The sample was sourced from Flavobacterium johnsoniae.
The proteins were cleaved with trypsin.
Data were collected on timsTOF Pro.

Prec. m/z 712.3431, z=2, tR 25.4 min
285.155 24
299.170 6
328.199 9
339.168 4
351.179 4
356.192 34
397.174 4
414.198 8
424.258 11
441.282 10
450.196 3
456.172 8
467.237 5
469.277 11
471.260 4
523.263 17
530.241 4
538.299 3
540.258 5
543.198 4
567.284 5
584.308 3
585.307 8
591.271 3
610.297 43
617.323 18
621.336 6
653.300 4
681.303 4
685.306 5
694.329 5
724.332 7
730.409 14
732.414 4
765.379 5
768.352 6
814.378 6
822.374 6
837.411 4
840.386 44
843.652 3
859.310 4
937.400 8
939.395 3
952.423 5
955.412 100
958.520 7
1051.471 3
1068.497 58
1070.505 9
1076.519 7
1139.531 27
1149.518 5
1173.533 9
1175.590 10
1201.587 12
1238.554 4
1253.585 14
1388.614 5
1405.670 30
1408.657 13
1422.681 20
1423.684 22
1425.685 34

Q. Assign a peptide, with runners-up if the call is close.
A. GINALDETSGYQR
Probability: 0.99

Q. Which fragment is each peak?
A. b3 at 285.155 | int(INA) at 299.170 | a4 at 328.199 | b4-NH3 at 339.168 | b4 at 356.192 | int(NALD) at 414.198 | a5 at 441.282 | b5 at 469.277 | y4 at 523.263 | b6-NH3 at 567.284 | b6 at 584.308 | y5 at 610.297 | y6-NH3 at 694.329 | y7-H2O at 822.374 | y7 at 840.386 | y8-H2O at 937.400 | y8 at 955.412 | y9-NH3 at 1051.471 | y9 at 1068.497 | y10 at 1139.531 | y11 at 1253.585 | prec at 1423.684

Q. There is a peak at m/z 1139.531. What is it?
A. The peak at m/z 1139.531 belongs to y10, i.e. the last 10 residues (ALDETSGYQR), charge 1+.